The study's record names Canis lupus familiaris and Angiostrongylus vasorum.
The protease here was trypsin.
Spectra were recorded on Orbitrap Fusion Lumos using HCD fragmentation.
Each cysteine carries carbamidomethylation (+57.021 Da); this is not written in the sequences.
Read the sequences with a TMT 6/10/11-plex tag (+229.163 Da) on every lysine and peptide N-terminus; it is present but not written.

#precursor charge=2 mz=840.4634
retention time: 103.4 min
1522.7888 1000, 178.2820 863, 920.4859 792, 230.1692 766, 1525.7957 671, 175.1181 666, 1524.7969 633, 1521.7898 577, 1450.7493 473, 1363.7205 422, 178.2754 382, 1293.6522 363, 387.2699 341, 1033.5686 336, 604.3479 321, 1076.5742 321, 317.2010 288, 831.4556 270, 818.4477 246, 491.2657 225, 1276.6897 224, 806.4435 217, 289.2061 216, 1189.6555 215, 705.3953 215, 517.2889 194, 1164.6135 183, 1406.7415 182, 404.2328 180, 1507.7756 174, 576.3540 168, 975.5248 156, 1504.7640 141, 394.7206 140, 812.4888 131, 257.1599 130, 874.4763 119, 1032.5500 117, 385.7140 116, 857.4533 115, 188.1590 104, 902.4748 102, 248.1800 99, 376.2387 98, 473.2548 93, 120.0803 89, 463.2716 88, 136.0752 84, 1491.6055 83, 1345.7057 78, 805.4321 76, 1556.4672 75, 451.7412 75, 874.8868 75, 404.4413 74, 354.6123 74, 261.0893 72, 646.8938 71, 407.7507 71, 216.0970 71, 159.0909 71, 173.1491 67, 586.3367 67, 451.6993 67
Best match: SSSLTTNIMELVR
Confidence in the match: 99%
Modified residues: only the fixed ones
Calculated mass: 1678.9127 Da
Precursor mass error: -0.2 ppm
Share of listed intensity explained: 53%
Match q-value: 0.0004
Observed mass: 1678.912 Da
Specificity: one end was not made by the enzyme
Matched peaks:
1522.7888 1000 (?), 178.2820 863 (?), 920.4859 792 (b7), 230.1692 766 (cleaved tag), 1525.7957 671 (?), 175.1181 666 (y1), 1524.7969 633 (?), 1521.7898 577 (?), 1450.7493 473 (?), 1363.7205 422 (y12), 178.2754 382 (?), 1293.6522 363 (b10), 387.2699 341 (y3), 1033.5686 336 (b8), 604.3479 321 (b4), 1076.5742 321 (y9), 317.2010 288 (b1), 831.4556 270 (precursor-H2O 2+), 818.4477 246 (?), 491.2657 225 (b3), 1276.6897 224 (y11), 806.4435 217 (b6), 289.2061 216 (a1), 1189.6555 215 (y10), 705.3953 215 (b5), 517.2889 194 (?), 1164.6135 183 (b9), 1406.7415 182 (b11), 404.2328 180 (b2), 1507.7756 174 (?), 576.3540 168 (a4), 975.5248 156 (y8), 1504.7640 141 (?), 394.7206 140 (?), 812.4888 131 (?), 257.1599 130 (y2-NH3), 874.4763 119 (y7), 1032.5500 117 (?), 385.7140 116 (?), 857.4533 115 (y7-NH3), 188.1590 104 (?), 902.4748 102 (b7-H2O), 248.1800 99 (?), 376.2387 98 (a2), 473.2548 93 (b3-H2O), 120.0803 89 (?), 463.2716 88 (a3), 136.0752 84 (?), 1491.6055 83 (?), 1345.7057 78 (y12-H2O), 805.4321 76 (?), 1556.4672 75 (?), 451.7412 75 (?), 874.8868 75 (?), 404.4413 74 (?), 354.6123 74 (?), 261.0893 72 (internal ME), 646.8938 71 (?), 407.7507 71 (?), 216.0970 71 (internal TN), 159.0909 71 (?), 173.1491 67 (?), 586.3367 67 (b4-H2O), 451.6993 67 (?)